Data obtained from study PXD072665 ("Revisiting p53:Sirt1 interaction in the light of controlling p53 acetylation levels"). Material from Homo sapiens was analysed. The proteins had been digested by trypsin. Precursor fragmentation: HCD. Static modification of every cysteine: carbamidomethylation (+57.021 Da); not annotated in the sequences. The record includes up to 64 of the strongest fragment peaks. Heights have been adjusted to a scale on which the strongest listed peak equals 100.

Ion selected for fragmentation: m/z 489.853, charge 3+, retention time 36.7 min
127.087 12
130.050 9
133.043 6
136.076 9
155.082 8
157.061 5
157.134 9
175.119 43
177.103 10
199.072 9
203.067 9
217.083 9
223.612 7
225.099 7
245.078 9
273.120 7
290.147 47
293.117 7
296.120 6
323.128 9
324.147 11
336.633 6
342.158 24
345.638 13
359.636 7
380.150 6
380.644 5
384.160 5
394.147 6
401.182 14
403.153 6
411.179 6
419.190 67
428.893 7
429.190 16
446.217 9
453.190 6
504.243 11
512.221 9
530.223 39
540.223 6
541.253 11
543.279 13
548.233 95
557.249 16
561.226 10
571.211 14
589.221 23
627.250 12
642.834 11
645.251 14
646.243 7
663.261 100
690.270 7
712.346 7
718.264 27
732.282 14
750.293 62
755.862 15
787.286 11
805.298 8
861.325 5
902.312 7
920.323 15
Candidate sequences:
#1 GFHSCESDEEDR	99%
Modified residues: only the fixed ones; Elemental formula: C57H82N18O26S; Share of listed intensity explained: 76%; Bond coverage: 9 of 11; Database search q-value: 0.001; Protein: NAD-dependent protein deacetylase sirtuin-1 (SIRT1, Q96EB6); Termini: one end was not made by the enzyme
Peak identities:
175.119: y1
290.147: y2
419.190: y3
548.233: y4
663.261: y5
750.293: y6
342.158: b3
429.190: b4
589.221: b5
718.264: b6
359.636: b6²⁺
805.298: b7
403.153: b7²⁺
920.323: b8
273.120: y2-NH3
401.182: y3-H2O
530.223: y4-H2O
645.251: y5-H2O
323.128: y5-H2O²⁺
732.282: y6-H2O
861.325: y7-H2O
324.147: b3-H2O
411.179: b4-H2O
571.211: b5-H2O
787.286: b7-H2O
394.147: b7-H2O²⁺
902.312: b8-H2O
177.103: a2
561.226: a5
690.270: a6
199.072: internal ES-H2O
203.067: internal SD
217.083: internal ES
225.099: internal HS
245.078: internal DE
133.043: immonium C(cam)